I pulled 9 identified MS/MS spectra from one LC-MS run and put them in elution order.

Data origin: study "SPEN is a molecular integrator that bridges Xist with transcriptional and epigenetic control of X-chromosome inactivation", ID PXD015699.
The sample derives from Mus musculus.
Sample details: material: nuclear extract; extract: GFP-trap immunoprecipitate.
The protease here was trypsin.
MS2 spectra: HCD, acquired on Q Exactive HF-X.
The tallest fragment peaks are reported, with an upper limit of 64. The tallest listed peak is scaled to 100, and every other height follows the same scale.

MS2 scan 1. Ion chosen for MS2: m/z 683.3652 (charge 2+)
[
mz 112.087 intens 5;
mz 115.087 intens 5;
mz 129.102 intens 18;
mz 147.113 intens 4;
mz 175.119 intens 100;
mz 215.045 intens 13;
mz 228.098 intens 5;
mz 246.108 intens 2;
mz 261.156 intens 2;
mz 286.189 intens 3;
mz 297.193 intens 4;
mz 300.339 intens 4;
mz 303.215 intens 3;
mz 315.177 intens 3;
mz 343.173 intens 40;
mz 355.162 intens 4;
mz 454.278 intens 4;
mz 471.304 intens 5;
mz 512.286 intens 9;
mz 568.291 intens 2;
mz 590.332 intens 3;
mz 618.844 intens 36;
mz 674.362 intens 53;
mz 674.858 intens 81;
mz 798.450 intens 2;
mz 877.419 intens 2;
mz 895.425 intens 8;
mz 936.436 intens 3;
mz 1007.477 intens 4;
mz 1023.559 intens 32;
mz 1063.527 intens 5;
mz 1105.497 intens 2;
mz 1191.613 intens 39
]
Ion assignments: [(175.119, "y1"), (674.858, "parent-NH3++"), (674.362, "parent-H2O++"), (343.173, "b3"), (1191.613, "b11"), (618.844, "y11++"), (1023.559, "y9"), (512.286, "y9++"), (895.425, "b8"), (112.087, "imm(R-NH3)"), (1063.527, "b10"), (471.304, "y4"), (454.278, "y4-NH3"), (355.162, "int. PQE"), (297.193, "int. PAK"), (315.177, "a3"), (303.215, "y2"), (590.332, "y10++"), (286.189, "y2-NH3"), (568.291, "b5"), (877.419, "b8-H2O"), (798.450, "y7")]
Plausible peptides: {"EGRPQEPTPAKR": "near certain, 99%"}
Backbone bonds with an ion: 7 of 11
Residues the ladder does not order: P4-Q5, E6-T8, P9-A10

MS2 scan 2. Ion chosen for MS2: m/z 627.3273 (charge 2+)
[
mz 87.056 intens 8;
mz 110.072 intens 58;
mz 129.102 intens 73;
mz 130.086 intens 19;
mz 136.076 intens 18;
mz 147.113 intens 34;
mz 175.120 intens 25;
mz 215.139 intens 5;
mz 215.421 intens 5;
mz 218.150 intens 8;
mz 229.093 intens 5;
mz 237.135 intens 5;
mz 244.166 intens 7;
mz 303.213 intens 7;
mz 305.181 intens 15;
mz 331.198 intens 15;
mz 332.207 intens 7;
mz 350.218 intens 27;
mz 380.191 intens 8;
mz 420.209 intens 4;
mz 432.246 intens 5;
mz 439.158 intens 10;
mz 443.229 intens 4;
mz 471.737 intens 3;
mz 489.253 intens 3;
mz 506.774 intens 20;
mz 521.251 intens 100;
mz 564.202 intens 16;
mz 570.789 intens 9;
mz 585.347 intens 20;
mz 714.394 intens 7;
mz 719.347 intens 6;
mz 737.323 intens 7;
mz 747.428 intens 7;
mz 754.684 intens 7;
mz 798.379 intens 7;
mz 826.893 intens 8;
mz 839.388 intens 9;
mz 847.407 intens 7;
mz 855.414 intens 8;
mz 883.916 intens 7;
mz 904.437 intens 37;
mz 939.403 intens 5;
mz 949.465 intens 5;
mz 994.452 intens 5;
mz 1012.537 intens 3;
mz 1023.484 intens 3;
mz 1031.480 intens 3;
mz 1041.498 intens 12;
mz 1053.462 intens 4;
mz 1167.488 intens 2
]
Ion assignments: [(521.251, "y10++"), (129.102, "y1-H2O"), (110.072, "imm(H)"), (904.437, "y9"), (147.113, "y1"), (350.218, "b3"), (130.086, "y1-NH3"), (305.181, "y3"), (1041.498, "y10"), (570.789, "y11++"), (218.150, "y2"), (847.407, "y8"), (332.207, "b3-H2O"), (237.135, "int. VH"), (949.465, "b9"), (420.209, "y4"), (1023.484, "y10-H2O")]
Plausible peptides: {"LVHGQEGLDSAK": "near certain, 99%"}
Backbone bonds with an ion: 8 of 11
Residues the ladder does not order: Q5-L8

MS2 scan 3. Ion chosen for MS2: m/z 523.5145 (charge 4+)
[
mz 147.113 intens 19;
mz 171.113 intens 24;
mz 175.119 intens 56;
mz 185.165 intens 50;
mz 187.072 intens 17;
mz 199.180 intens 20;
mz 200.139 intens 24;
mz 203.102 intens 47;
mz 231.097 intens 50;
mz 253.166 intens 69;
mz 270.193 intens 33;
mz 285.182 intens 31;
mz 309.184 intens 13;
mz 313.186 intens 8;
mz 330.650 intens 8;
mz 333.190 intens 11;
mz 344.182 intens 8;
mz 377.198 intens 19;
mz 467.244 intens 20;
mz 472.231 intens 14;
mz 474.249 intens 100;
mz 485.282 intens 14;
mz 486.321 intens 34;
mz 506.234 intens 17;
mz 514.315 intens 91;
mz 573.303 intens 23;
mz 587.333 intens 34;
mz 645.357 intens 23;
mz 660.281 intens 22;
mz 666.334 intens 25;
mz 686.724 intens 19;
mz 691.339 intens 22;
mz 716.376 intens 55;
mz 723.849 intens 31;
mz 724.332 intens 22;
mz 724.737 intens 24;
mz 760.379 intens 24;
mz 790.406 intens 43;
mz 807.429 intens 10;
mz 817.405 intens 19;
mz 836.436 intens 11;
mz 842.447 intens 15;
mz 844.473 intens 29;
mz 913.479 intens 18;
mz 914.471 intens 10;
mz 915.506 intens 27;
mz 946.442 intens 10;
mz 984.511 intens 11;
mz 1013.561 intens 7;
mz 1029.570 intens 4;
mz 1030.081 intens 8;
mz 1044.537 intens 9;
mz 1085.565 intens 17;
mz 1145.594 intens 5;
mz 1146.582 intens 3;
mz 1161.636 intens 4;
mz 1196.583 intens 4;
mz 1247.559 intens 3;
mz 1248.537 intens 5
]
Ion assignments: [(474.249, "y4"), (514.315, "b4"), (253.166, "b2-NH3"), (175.119, "y1"), (716.376, "y6"), (231.097, "int. ET"), (203.102, "int. ET-CO"), (486.321, "a4"), (587.333, "y5"), (270.193, "b2"), (723.849, "y13++"), (844.473, "y7"), (915.506, "y8"), (666.334, "y12++"), (200.139, "int. AK"), (760.379, "b6"), (573.303, "y10++"), (645.357, "b5"), (377.198, "y3"), (817.405, "b7"), (187.072, "int. GE"), (946.442, "b8"), (1044.537, "y9"), (1145.594, "y10"), (1247.559, "b11")]
Plausible peptides: {"LRPFMDGETEAKELPCVR": "near certain, 99%"}
Backbone bonds with an ion: 14 of 17
Residues the ladder does not order: L1-R2, P3-F4, C16-V17

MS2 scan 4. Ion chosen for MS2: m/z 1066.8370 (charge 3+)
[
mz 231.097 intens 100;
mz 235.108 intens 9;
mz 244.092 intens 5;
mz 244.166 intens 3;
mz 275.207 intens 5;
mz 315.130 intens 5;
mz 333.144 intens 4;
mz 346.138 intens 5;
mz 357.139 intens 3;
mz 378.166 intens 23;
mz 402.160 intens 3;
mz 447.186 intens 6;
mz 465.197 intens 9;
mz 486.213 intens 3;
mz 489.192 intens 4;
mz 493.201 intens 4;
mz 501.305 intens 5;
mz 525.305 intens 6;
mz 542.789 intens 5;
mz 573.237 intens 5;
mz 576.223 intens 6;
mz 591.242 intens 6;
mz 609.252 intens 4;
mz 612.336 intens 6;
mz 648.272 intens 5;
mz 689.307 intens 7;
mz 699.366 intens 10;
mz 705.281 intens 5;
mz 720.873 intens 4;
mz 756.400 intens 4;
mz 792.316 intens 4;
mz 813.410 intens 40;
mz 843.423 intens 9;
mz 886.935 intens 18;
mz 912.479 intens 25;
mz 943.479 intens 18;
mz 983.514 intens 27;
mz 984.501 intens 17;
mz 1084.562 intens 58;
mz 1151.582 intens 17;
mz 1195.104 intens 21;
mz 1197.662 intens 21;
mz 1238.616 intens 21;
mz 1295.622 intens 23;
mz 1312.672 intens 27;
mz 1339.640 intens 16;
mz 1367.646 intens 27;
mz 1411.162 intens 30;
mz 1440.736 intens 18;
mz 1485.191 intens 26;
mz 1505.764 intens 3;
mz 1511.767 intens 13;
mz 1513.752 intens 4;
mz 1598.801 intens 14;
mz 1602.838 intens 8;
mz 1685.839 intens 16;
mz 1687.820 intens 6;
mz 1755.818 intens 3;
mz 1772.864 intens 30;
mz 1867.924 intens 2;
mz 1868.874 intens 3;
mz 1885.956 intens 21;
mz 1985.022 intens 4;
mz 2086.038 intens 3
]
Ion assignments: [(231.097, "b2"), (1084.562, "y10"), (813.410, "y7"), (1411.162, "y28++"), (1772.864, "y17"), (1312.672, "y12"), (1367.646, "y27++"), (983.514, "y9"), (912.479, "y8"), (1295.622, "y25++"), (378.166, "b3"), (1238.616, "y24++"), (1197.662, "y11"), (1885.956, "y18"), (1195.104, "y23++"), (943.479, "y18++"), (1440.736, "y13"), (886.935, "y17++"), (984.501, "y19-NH3++"), (1151.582, "y22++"), (1685.839, "y16"), (1598.801, "y15"), (1511.767, "y14"), (699.366, "y6"), (235.108, "int. FS"), (465.197, "b4"), (843.423, "y16++"), (612.336, "y5"), (525.305, "y4"), (591.242, "b6-H2O"), (447.186, "b4-H2O"), (315.130, "int. AQD"), (275.207, "y2"), (346.138, "int. SGSN"), (542.789, "y10++"), (244.092, "int. QD"), (705.281, "b7-H2O"), (1985.022, "y19"), (720.873, "y13++"), (756.400, "y14++"), (792.316, "b8-H2O"), (609.252, "b6"), (402.160, "int. SAQD"), (1755.818, "y17-NH3"), (2086.038, "y20"), (1867.924, "y18-H2O")]
Plausible peptides: {"TEFSGSNSSSETVLSSSAQDITAVNSSSYKK": "near certain, 99%"}
Backbone bonds with an ion: 25 of 30
Residues the ladder does not order: T1-E2, G5-S6, S10-E11, S28-Y29

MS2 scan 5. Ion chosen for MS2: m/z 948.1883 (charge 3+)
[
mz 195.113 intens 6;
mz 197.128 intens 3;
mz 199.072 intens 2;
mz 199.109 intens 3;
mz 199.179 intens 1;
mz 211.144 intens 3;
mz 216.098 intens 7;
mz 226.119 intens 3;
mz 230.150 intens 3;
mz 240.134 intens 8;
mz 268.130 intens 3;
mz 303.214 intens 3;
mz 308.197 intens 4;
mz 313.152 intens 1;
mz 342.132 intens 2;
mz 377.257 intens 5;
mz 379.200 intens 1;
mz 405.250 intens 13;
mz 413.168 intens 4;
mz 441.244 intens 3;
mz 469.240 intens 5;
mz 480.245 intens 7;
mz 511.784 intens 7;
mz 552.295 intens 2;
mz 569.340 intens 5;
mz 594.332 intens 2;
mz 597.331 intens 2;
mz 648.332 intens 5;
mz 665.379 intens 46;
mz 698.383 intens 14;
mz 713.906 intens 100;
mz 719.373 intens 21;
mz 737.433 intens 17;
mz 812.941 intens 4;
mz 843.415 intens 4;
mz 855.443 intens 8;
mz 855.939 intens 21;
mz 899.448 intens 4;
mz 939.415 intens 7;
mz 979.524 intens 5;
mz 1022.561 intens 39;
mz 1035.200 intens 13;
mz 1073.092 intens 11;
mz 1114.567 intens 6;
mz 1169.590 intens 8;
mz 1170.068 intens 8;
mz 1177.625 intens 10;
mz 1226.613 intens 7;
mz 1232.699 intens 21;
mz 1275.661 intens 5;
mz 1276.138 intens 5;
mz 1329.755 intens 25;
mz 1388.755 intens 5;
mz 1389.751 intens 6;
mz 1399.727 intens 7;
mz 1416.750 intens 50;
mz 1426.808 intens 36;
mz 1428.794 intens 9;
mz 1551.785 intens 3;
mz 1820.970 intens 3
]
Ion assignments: [(713.906, "y14++"), (1416.750, "b15"), (665.379, "y13++"), (1022.561, "y10"), (1426.808, "y14"), (1329.755, "y13"), (1232.699, "y12"), (737.433, "y7"), (698.383, "b7"), (405.250, "int. PPPL"), (1073.092, "y22++"), (1177.625, "b12"), (240.134, "int. PAA"), (480.245, "int. PPSPT"), (1399.727, "b15-NH3"), (511.784, "y10++"), (195.113, "int. PP"), (1389.751, "a15 isotope"), (569.340, "y5"), (1388.755, "a15"), (979.524, "b10"), (469.240, "int. PSNGL"), (308.197, "int. LPP"), (211.144, "int. LP"), (199.109, "b4-NH3++"), (230.150, "b2"), (197.128, "int. PV"), (379.200, "int. PPSP")]
Plausible peptides: {"TKPSNGLPPSPTPAAPPPLPSTPAPPVTR": "very likely, 90%"}
Backbone bonds with an ion: 10 of 28
Residues the ladder does not order: T1-K2, P3-L7, P8-S10, P11-T12, P13-A15, P18-L19, P20-T22, P23-A24, P25-R29

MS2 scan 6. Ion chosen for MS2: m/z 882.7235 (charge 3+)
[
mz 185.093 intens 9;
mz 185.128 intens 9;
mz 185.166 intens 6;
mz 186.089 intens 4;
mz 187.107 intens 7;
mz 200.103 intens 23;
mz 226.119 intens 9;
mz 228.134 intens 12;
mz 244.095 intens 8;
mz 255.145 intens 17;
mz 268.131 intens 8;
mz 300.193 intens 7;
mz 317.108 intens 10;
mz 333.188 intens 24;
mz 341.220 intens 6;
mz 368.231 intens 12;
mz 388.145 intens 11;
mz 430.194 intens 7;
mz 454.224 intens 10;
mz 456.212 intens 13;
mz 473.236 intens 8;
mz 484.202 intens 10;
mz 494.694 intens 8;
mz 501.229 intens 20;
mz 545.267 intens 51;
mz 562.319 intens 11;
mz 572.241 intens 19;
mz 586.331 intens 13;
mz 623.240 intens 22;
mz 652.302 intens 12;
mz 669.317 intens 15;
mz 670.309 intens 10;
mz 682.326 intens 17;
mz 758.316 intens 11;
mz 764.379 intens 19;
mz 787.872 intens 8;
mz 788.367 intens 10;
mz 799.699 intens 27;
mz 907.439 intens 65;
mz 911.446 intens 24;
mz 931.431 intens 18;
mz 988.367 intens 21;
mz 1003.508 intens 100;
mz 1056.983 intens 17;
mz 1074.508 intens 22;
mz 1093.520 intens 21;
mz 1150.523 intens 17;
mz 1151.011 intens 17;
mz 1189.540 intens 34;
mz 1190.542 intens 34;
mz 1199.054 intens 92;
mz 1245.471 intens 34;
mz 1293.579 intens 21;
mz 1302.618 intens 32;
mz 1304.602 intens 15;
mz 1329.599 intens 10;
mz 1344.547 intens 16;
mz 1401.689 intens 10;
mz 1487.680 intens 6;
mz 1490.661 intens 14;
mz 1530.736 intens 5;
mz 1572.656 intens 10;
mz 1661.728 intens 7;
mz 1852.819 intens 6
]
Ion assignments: [(1190.542, "y10 isotope"), (1189.540, "y10"), (1245.471, "b11"), (1302.618, "y11"), (911.446, "y8"), (623.240, "b11++"), (1074.508, "y9"), (988.367, "b9"), (572.241, "b6"), (764.379, "y7"), (1344.547, "b12"), (562.319, "y5"), (758.316, "b7"), (1401.689, "y12"), (1572.656, "b14"), (494.694, "b9++"), (244.095, "int. ADG"), (1530.736, "y13")]
Plausible peptides: {"GRADGDWDDQEVLDYFSDKESAK": "near certain, 99%"}
Backbone bonds with an ion: 11 of 22
Residues the ladder does not order: G1-D6, S17-D18, K19-K23
Probable second peptide in the scan: ASDNLSVLAAGMPSTSYSLSSHQEWPQHPDSAR/4 at m/z 882.41, with y3 333.188, b4 388.145, b5 501.229, y5 545.267, y6 682.326, y8 907.439, y9 1093.520, y12 1487.680

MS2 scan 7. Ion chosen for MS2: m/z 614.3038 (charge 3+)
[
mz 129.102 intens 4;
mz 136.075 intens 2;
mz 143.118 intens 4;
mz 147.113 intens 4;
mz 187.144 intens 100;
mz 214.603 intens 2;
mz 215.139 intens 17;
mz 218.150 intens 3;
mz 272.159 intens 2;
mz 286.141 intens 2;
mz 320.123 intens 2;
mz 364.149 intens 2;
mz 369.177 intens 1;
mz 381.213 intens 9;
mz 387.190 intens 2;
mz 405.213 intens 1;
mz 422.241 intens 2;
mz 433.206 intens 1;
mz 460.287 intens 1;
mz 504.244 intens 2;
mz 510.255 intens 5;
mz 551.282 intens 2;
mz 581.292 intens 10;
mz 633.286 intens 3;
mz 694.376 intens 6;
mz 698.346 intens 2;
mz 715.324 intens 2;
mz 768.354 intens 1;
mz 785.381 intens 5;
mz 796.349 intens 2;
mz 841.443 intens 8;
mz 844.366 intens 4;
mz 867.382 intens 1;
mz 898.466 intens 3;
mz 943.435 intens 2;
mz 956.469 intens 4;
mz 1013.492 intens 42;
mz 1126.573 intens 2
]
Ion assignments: [(785.381, "y6"), (129.102, "y1-H2O"), (844.366, "b8"), (147.113, "y1"), (898.466, "y7"), (422.241, "y3"), (943.435, "b9"), (698.346, "y5"), (715.324, "b7"), (1126.573, "y9"), (551.282, "y4"), (768.354, "y6-NH3"), (405.213, "y3-NH3")]
Plausible peptides: {"DKGEDGLEVLSFEFQK": "very likely, 90%"}
Backbone bonds with an ion: 8 of 15
Residues the ladder does not order: D1-L7, F14-Q15
Probable second peptide in the scan: TLGDFLAEYAK/2 at m/z 614.32, with b2 215.139, y2 218.150, b3 272.159, y3 381.213, b4 387.190, y4 510.255, y5 581.292, y6 694.376, y7 841.443, y8 956.469, y9 1013.492

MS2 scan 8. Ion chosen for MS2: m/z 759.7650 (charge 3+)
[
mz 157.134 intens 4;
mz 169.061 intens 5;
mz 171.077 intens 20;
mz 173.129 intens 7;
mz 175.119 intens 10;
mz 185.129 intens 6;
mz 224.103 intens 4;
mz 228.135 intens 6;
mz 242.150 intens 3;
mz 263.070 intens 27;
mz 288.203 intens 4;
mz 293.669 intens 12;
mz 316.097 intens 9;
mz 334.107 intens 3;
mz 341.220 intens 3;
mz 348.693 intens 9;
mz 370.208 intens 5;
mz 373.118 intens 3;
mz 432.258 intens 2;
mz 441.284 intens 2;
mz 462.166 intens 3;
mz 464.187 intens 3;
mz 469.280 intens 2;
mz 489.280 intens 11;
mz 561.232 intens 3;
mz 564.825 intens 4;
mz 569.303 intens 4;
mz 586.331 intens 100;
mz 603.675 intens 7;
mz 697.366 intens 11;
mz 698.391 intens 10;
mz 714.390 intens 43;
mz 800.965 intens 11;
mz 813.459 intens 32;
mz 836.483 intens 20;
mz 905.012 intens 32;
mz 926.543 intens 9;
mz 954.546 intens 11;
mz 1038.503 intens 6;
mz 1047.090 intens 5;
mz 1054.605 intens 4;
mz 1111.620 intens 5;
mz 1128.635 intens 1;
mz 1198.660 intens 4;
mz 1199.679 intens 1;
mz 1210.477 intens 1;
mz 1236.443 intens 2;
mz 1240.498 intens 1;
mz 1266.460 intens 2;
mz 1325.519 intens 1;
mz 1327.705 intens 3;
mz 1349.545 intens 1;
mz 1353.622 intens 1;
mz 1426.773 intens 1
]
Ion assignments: [(586.331, "y9-H2O++"), (905.012, "y15++"), (836.483, "y14++"), (800.965, "y13++"), (954.546, "y16++"), (698.391, "y18+++"), (175.119, "y1"), (185.129, "b2"), (228.135, "int. QV"), (370.208, "b4"), (1047.090, "y18++"), (157.134, "a2"), (242.150, "b3"), (341.220, "int. LVQ"), (469.280, "b5"), (441.284, "a5")]
Plausible peptides: {"LAGQVHAVQALVQLFLERER": "very likely, 90%"}
Backbone bonds with an ion: 7 of 19
Residues the ladder does not order: L1-A2, V8-E19

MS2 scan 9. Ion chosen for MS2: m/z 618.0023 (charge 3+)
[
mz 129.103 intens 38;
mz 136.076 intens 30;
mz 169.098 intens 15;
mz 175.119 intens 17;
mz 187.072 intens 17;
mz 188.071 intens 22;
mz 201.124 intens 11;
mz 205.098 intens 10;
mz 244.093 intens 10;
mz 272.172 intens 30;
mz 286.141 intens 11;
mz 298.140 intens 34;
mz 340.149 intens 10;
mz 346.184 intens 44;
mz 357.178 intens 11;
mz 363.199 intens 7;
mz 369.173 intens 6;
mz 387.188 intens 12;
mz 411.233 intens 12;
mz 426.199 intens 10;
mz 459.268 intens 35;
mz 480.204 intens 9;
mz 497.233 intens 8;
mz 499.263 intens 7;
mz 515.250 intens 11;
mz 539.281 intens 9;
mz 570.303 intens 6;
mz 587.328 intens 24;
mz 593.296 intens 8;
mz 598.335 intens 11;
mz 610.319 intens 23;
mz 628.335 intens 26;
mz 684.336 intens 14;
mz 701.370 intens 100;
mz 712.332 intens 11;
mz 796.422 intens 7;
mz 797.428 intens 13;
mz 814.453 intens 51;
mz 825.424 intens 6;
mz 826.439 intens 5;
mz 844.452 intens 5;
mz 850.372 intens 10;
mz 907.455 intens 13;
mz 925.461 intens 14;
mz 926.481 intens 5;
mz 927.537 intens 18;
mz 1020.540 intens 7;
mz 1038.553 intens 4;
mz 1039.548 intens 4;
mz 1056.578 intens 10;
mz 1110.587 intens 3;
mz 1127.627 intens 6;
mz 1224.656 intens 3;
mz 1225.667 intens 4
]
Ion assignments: [(701.370, "y6"), (814.453, "y7"), (346.184, "y3"), (459.268, "y4"), (298.140, "int. PAE"), (628.335, "b6"), (587.328, "y5"), (610.319, "b6-H2O"), (927.537, "y8"), (175.119, "y1"), (169.098, "int. PA"), (684.336, "y6-NH3"), (925.461, "b9"), (907.455, "b9-H2O"), (797.428, "y7-NH3"), (387.188, "int. DLAS"), (201.124, "int. SL"), (357.178, "b3"), (515.250, "b5"), (244.093, "b2"), (1056.578, "y9"), (340.149, "b3-NH3"), (497.233, "b5-H2O"), (1020.540, "b10-H2O"), (796.422, "b8"), (570.303, "y5-NH3"), (1127.627, "y10"), (1039.548, "y9-NH3"), (1038.553, "b10"), (1225.667, "y11 isotope"), (1224.656, "y11"), (1110.587, "y10-NH3")]
Plausible peptides: {"QDLASLPAELINQIGNR": "near certain, 99%"}
Backbone bonds with an ion: 13 of 16
Residues the ladder does not order: Q1-D2, A4-S5, G15-N16